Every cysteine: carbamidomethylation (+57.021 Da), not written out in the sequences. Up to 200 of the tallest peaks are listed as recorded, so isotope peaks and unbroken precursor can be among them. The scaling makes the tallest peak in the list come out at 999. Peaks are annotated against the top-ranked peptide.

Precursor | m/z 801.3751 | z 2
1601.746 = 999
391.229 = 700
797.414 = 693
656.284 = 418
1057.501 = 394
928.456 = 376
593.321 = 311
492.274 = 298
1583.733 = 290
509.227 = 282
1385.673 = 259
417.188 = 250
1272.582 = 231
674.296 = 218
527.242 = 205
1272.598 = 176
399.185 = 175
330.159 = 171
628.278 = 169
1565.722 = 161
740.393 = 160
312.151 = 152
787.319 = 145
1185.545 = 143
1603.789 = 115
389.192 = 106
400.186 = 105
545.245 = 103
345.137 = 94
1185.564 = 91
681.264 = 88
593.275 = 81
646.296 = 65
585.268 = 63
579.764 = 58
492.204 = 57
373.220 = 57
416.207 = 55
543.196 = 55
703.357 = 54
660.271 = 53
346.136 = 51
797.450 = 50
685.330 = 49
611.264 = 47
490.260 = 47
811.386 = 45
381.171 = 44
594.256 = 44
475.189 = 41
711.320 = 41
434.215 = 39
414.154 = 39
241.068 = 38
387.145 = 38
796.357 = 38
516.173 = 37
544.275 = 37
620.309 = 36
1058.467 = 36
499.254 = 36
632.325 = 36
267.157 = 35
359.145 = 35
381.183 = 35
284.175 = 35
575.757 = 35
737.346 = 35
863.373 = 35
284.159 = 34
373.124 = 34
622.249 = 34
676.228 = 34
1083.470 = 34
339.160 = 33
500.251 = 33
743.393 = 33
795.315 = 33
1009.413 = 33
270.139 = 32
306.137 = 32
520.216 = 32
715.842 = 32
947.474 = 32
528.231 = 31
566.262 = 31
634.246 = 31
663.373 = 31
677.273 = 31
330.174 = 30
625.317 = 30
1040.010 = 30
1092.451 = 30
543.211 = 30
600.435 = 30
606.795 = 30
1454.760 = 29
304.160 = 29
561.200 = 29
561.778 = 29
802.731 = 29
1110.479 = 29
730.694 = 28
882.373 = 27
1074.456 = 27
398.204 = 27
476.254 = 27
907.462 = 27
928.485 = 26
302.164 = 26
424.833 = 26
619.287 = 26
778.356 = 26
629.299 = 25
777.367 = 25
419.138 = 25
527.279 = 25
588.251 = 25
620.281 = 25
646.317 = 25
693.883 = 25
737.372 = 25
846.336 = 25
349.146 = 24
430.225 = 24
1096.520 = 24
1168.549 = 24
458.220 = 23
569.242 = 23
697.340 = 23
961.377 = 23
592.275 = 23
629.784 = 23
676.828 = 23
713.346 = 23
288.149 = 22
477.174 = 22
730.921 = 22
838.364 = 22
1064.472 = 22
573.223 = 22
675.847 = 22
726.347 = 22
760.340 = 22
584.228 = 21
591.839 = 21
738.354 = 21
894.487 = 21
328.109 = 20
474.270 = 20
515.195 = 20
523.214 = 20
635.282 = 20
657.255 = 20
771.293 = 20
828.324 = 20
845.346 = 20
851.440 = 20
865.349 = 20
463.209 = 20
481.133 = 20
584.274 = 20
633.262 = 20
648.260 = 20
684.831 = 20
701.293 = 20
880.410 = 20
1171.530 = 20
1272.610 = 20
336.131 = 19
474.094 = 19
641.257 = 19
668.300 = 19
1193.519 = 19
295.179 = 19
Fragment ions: y3+ = 391.229, y4+ = 492.274, y5+ = 593.321, y6+ = 740.393, y7+ = 797.414, y8+ = 928.456, y9+ = 1057.501, y10+ = 1185.564, y10++ = 593.275, y11+ = 1272.598, y12+ = 1385.673, b3+ = 330.159, b4+ = 417.188, b5+ = 545.245, b6+ = 674.296, b9+ = 1009.413, b10+ = 1110.479, y3-H2O+ = 373.220, y4-H2O+ = 474.270, y10-NH3+ = 1168.549, y10-H2O++ = 584.274, y11-NH3++ = 628.278, y12-NH3++ = 684.831, b3-H2O+ = 312.151, b4-H2O+ = 399.185, b5-H2O+ = 527.242, b5-NH3+ = 528.231, b6-H2O+ = 656.284, b7-H2O+ = 787.319, b8-NH3+ = 845.346, b10-H2O+ = 1092.451, b11-H2O+ = 1193.519, a3+ = 302.164, precursor+ = 1601.746, int(SQE) = 345.137, int(ISQE) = 458.220
Proposed peptide: ESISQEMGFTTPFK
Confidence in the match: very strong
Could also be: nothing close
Chemical formula: C71H108N16O24S | Monoisotopic mass: 1600.7443 Da | Precursor mass error: -5.4 ppm | Order not fixed by the main ion series: E1-S2, P12-K14

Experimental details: Protease for the digest: trypsin.